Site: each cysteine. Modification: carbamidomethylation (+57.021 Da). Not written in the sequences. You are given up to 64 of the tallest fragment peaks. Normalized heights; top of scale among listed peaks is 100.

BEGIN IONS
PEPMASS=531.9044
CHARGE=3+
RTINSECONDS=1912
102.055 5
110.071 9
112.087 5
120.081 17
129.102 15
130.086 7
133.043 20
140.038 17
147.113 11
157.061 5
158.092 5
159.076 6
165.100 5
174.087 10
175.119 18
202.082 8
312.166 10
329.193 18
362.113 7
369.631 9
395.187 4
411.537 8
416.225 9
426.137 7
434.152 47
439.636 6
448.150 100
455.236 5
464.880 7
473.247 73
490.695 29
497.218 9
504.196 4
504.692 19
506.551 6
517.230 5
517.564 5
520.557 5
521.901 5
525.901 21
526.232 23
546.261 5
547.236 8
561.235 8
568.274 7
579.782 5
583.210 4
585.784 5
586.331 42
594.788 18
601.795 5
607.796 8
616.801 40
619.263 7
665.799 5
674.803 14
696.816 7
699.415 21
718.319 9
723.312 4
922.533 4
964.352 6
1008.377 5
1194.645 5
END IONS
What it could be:
1. NSCPPTAELLGSPGR + a calcium ion in place of two protons (+37.947 Da) (site open) 0.90
Protein match: Glutathione peroxidase 3 (Gpx3, P46412)
Location: 154-168
Protein's organism: Mus musculus
Assignments:
imm(R-NH3)	112.087
imm(C(cam))	133.043
y1-NH3	158.092
y3²⁺	165.100
a2	174.087
y1	175.119
b2	202.082
y3-NH3	312.166
y3	329.193
b3	362.113
y12³⁺	411.537
y4	416.225
y5-H2O	455.236
y13³⁺	464.880
y5	473.247
parent-H2O³⁺	525.901
parent-NH3³⁺	526.232
y11²⁺	568.274
y6	586.331
y12-H2O²⁺	607.796
y12²⁺	616.801
y13²⁺	696.816
y7	699.415
b9	1008.377

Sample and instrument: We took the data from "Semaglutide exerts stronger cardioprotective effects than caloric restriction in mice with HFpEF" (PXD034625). Source species: Mus musculus. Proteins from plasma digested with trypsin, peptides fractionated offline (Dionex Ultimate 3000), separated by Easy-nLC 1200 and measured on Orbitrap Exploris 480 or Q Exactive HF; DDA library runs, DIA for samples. Sample conditions: material: blood plasma. Digested with trypsin. The technique used to fragment the peptides was HCD.